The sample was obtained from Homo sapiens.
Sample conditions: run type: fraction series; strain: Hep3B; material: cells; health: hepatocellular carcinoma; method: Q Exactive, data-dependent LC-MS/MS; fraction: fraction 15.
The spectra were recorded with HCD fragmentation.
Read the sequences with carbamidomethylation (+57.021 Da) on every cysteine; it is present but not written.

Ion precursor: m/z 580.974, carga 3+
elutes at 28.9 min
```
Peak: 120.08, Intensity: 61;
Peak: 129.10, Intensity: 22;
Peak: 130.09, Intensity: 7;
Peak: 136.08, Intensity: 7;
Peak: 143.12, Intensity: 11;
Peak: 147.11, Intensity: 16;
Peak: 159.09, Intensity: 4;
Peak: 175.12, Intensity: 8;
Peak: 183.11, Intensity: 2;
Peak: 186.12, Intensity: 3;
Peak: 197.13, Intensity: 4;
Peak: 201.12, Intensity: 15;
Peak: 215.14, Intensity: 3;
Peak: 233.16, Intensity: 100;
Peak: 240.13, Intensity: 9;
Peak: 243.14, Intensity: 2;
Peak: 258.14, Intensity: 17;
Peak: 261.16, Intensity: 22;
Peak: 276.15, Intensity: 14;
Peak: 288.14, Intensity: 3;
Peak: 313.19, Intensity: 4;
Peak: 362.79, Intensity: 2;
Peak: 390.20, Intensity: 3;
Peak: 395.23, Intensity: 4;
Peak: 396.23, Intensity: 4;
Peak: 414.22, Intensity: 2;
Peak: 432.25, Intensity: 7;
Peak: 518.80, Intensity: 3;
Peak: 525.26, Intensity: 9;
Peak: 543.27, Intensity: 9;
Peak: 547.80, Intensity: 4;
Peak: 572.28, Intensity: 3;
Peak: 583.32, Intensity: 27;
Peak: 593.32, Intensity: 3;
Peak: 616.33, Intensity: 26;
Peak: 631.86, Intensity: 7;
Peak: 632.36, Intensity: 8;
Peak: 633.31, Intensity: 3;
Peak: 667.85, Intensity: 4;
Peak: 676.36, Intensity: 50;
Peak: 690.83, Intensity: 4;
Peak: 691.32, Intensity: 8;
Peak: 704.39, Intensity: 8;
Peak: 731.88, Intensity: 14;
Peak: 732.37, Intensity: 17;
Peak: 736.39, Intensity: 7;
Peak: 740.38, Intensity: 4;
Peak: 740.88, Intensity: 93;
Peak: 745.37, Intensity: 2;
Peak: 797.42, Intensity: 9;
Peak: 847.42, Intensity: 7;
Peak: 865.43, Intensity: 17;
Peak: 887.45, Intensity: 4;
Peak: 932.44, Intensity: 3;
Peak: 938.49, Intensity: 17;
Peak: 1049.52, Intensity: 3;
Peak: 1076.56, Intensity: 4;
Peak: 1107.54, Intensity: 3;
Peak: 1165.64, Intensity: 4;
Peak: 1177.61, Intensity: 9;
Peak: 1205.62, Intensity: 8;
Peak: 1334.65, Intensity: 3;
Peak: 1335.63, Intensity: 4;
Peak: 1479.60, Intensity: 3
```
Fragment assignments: imm(F) (120.08), y1-18 (129.10), y1-17 (130.09), y1 (147.11), imm(W) (159.09), internal IE-28 (215.14), a2 (233.16), internal IE (243.14), y2-18 (258.14), b2 (261.16), y2 (276.15), b3 (390.20), internal WAR (414.22), y4 (432.25), internal EWAR (543.27), y10^2 (547.80), y11^2 (583.32), y6 (616.33), y12-17^2 (667.85), y12^2 (676.36), y13-18^2 (731.88), y13-17^2 (732.37), y13^2 (740.88), y14^2 (797.42), y9 (938.49), y11 (1165.64), b10-17 (1205.62)
Plausible peptides:
* FIEWARPPQPSGVEK (confidence 99%)
PTMs: none; Elemental formula: C81H121N21O22; Monoisotopic mass: 1739.8995 Da; Matched intensity: 73%; Bonds covered: 10 of 14; Species: Homo sapiens; Residues whose order the peaks leave open: P7-Q9, P10-S11, G12-V13